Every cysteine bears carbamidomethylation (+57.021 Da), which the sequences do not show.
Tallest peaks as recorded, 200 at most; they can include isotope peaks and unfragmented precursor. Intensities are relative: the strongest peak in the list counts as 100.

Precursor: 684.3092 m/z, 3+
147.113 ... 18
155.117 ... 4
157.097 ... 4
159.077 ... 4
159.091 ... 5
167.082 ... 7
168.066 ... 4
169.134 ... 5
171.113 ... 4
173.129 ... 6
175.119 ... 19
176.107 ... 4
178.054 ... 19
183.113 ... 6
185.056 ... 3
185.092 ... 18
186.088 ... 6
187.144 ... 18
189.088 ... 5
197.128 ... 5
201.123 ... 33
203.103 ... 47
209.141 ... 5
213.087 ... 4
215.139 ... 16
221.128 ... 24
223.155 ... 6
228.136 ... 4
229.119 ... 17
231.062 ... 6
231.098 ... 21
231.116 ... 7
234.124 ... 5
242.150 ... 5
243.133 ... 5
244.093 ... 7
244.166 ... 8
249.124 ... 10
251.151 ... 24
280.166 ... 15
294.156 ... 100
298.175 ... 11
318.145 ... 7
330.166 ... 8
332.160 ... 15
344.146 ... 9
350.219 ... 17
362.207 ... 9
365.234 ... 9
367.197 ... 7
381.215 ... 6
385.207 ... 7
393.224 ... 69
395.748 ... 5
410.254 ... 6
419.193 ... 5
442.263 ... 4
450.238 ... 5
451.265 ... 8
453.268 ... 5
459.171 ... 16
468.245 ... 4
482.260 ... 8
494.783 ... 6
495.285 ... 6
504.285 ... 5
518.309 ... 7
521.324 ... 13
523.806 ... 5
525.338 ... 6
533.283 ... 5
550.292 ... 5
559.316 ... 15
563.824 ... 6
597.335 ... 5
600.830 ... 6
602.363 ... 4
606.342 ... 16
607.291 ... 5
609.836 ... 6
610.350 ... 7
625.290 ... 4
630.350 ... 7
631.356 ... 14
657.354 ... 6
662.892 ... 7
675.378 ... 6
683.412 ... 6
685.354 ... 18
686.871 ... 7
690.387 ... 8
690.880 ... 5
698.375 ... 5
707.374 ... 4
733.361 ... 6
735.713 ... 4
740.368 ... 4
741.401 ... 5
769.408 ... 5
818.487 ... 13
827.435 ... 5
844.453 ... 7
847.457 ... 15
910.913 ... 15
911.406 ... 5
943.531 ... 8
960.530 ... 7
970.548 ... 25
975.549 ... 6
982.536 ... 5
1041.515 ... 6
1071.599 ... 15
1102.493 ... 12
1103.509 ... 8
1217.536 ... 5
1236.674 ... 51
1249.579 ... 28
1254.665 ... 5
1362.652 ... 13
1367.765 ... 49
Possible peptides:
1. TEDDLDLFDDDFKTAYK (prob. 90%)
PTMs: none
Elemental formula: C91H131N19O35
Monoisotopic mass: 2049.9055 Da
Intensity explained: 14%
Observed mass: 2049.906 Da
Fragment matches:
147.113,y1
381.215,y3
482.260,y4
610.350,y5
1102.493,y9
1249.579,y10
625.290,y10^2
1362.652,y11
910.913,y15^2
231.098,b2
213.087,b2-H2O
203.103,a2

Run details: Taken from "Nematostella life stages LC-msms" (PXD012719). Derived from Nematostella vectensis. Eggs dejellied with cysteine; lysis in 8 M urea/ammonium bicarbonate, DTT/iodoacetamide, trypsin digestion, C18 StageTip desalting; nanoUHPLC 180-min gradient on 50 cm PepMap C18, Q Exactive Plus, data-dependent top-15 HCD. Digestion: trypsin. Peaks come from MaxQuant's processed lists, in which most multiply charged fragments are given as 1+.